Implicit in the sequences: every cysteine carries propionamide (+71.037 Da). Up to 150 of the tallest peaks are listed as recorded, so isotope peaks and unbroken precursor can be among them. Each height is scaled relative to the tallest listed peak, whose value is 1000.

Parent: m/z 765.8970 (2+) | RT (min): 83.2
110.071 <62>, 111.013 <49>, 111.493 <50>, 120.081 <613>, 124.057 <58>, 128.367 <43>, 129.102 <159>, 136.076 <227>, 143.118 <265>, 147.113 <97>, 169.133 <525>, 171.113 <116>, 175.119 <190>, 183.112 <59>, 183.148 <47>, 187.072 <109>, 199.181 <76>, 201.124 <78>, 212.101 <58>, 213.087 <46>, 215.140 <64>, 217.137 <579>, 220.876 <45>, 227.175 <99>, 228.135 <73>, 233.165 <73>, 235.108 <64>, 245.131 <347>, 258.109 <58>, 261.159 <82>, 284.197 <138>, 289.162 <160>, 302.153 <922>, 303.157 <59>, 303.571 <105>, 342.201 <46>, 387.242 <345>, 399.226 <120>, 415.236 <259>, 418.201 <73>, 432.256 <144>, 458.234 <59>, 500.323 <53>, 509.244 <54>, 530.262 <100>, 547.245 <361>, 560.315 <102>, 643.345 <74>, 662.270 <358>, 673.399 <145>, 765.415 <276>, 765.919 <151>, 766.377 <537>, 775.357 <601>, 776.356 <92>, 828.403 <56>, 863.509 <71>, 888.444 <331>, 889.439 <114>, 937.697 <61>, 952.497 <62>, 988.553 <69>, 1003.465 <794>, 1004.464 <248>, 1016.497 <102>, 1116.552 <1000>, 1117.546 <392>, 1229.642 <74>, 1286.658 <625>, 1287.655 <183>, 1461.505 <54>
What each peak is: 175.119: y1 +R, 289.162: y2 +N, 418.201: y3 +E, 547.245: y4 +E, 662.270: y5 +D, 775.357: y6 +L, 888.444: y7 +I, 1003.465: y8 +D, 1116.552: y9 +L, 1229.642: y10 +I, 1286.658: y11 +G, 245.131: b2 +LM, 302.153: b3 +G, 415.236: b4 +I, 643.345: b6 +LD, 217.137: a2, 387.242: a4, 143.118: internal GI-CO, 171.113: internal GI, 199.181: internal IL-CO, 227.175: internal IL, 284.197: internal GIL, 342.201: internal ILD, 399.226: internal GILD, 303.157: b3 isotope, 776.356: y6 isotope, 1004.464: y8 isotope, 1117.546: y9 isotope, 1287.655: y11 isotope
Candidate peptides: {"LMGILDILDEENR": "very high, 99%"}
Chemical formula: C65H111N17O23S
Monoisotopic mass: 1529.7759 Da
Share of listed intensity explained: 64%
Backbone bonds with an ion: 11 of 12
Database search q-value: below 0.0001
Species: Bos taurus
Neutral mass: 1529.779 Da

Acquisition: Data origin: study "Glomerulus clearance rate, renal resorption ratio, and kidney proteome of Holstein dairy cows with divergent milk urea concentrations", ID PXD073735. In terms of species, the sample is from Bos taurus. Experimental condition: strain: German Holstein; material: kidney cortex and medulla; medium: total mixed ration, 15% crude protein. The protease here was trypsin. The experiment used Q Exactive HF as its mass spectrometer.